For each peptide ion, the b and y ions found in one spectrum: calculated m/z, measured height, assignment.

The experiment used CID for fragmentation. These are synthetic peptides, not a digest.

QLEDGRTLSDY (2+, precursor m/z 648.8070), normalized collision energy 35
- 182.081 [30] y1
- 242.150 [75] b2
- 297.108 [107] y2
- 350.175 [248] b6 2+
- 371.193 [89] b3
- 384.140 [92] y3
- 406.201 [6] y7 2+
- 457.241 [38] b8 2+
- 463.714 [88] y8 2+
- 486.219 [127] b4
- 497.224 [67] y4
- 528.236 [60] y9 2+
- 558.270 [999] b10 2+
- 598.272 [101] y5
- 699.342 [97] b6
- 754.373 [60] y6
- 800.390 [22] b7
- 811.394 [203] y7
- 913.474 [73] b8
- 926.421 [246] y8
- 1000.506 [45] b9
- 1055.464 [190] y9
- 1115.533 [238] b10
- 1168.548 [9] y10

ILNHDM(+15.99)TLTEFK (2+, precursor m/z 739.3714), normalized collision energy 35
- 227.175 [32] b2
- 294.181 [239] y2
- 341.218 [42] b3
- 421.197 [29] b7 2+
- 423.224 [131] y3
- 443.223 [27] y7 2+
- 478.277 [95] b4
- 524.271 [209] y4
- 528.263 [65] b9 2+
- 569.266 [220] y9 2+
- 593.304 [299] b5
- 626.287 [999] y10 2+
- 637.356 [98] y5
- 666.319 [131] b11 2+
- 682.829 [157] y11 2+
- 841.387 [37] b7
- 885.439 [140] y7
- 954.471 [116] b8
- 1000.466 [190] y8
- 1055.519 [112] b9
- 1137.525 [147] y9
- 1184.562 [294] b10
- 1251.567 [100] y10
- 1331.630 [160] b11

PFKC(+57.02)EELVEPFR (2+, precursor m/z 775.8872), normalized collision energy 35
- 245.128 [76] b2
- 322.187 [31] y2
- 373.223 [150] b3
- 380.721 [8] y6 2+
- 396.173 [7] b6 2+
- 419.240 [978] y3
- 445.243 [3] y7 2+
- 452.715 [4] b7 2+
- 502.250 [37] b8 2+
- 533.254 [153] b4
- 548.283 [678] y4
- 589.779 [39] y9 2+
- 615.297 [11] b10 2+
- 647.351 [498] y5
- 653.827 [999] y10 2+
- 662.297 [194] b5
- 727.361 [283] y11 2+
- 760.435 [465] y6
- 791.339 [137] b6
- 889.478 [375] y7
- 904.423 [318] b7
- 1003.492 [632] b8
- 1018.520 [417] y8
- 1132.534 [544] b9
- 1178.551 [965] y9
- 1229.587 [14] b10
- 1306.646 [139] y10
- 1376.656 [76] b11
- 1453.714 [20] y11

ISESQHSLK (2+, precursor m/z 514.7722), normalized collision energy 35
- 147.113 [21] y1
- 201.123 [120] b2
- 260.197 [65] y2
- 306.677 [6] y5 2+
- 330.166 [17] b3
- 347.229 [206] y3
- 350.193 [30] y6 2+
- 414.714 [341] y7 2+
- 417.198 [26] b4
- 458.230 [999] y8 2+
- 484.288 [226] y4
- 545.257 [43] b5
- 612.346 [84] y5
- 682.315 [195] b6
- 699.378 [419] y6
- 769.348 [121] b7
- 828.421 [460] y7
- 882.432 [256] b8
- 915.453 [333] y8

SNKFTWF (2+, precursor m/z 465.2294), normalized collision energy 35
- 166.086 [456] y1
- 202.082 [100] b2
- 239.126 [1] b4 2+
- 330.177 [73] b3
- 352.166 [253] y2
- 364.692 [6] y5 2+
- 382.690 [186] b6 2+
- 421.713 [17] y6 2+
- 453.213 [65] y3
- 477.246 [61] b4
- 578.293 [266] b5
- 600.282 [128] y4
- 728.377 [320] y5
- 764.373 [999] b6
- 842.420 [14] y6

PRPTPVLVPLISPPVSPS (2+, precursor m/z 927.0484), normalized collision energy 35
- 290.135 [15] y3
- 351.214 [6] b3
- 389.203 [1] y4
- 452.262 [17] b4
- 479.298 [6] b9 2+
- 486.256 [36] y5
- 535.840 [5] b10 2+
- 549.314 [1] b5
- 583.309 [727] y6
- 592.382 [7] b11 2+
- 635.898 [14] b12 2+
- 648.383 [41] b6
- 670.341 [260] y7
- 684.424 [31] b13 2+
- 732.951 [48] b14 2+
- 761.467 [145] b7
- 782.485 [169] b15 2+
- 783.425 [145] y8
- 826.001 [693] b16 2+
- 860.535 [999] b8
- 874.527 [43] b17 2+
- 878.522 [1] y17 2+
- 896.509 [15] y9
- 957.588 [21] b9
- 993.562 [606] y10
- 1070.672 [82] b10
- 1092.630 [69] y11
- 1183.756 [638] b11
- 1205.714 [17] y12
- 1270.788 [297] b12
- 1304.782 [2] y13
- 1367.841 [9] b13
- 1401.835 [10] y14
- 1464.894 [3] b14
- 1502.883 [1] y15
- 1563.962 [59] b15
- 1599.936 [36] y16
- 1650.994 [41] b16

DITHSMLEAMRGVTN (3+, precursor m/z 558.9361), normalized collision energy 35
- 229.118 [13] b2
- 234.108 [201] y2
- 234.116 [201] b4 2+
- 330.166 [5] b3
- 333.177 [9] y3
- 339.174 [8] y6 2+
- 343.152 [6] b6 2+
- 374.692 [36] y7 2+
- 390.198 [62] y4
- 399.694 [28] b7 2+
- 439.213 [18] y8 2+
- 464.216 [78] b8 2+
- 467.225 [5] b4
- 495.755 [18] y9 2+
- 499.734 [83] b9 2+
- 546.299 [76] y5
- 561.276 [1] y10 2+
- 565.254 [7] b10 2+
- 604.792 [7] y11 2+
- 643.305 [189] b11 2+
- 671.816 [33] b12 2+
- 673.321 [12] y12 2+
- 677.340 [75] y6
- 685.297 [29] b6
- 721.350 [810] b13 2+
- 723.845 [47] y13 2+
- 748.377 [55] y7
- 771.874 [999] b14 2+
- 798.381 [35] b7
- 877.420 [13] y8
- 927.424 [30] b8
- 990.504 [1] y9
- 998.461 [19] b9
- 1129.502 [1] b10

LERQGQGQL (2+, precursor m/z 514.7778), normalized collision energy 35
- 243.134 [246] b2
- 260.160 [51] y2
- 292.661 [1] b5 2+
- 317.182 [144] y3
- 356.690 [44] b6 2+
- 385.201 [108] b7 2+
- 393.714 [388] y7 2+
- 399.235 [316] b3
- 445.241 [44] y4
- 449.230 [999] b8 2+
- 458.236 [145] y8 2+
- 502.262 [77] y5
- 527.294 [148] b4
- 584.315 [141] b5
- 630.321 [138] y6
- 712.374 [629] b6
- 769.395 [235] b7
- 786.422 [450] y7
- 897.454 [70] b8
- 915.464 [34] y8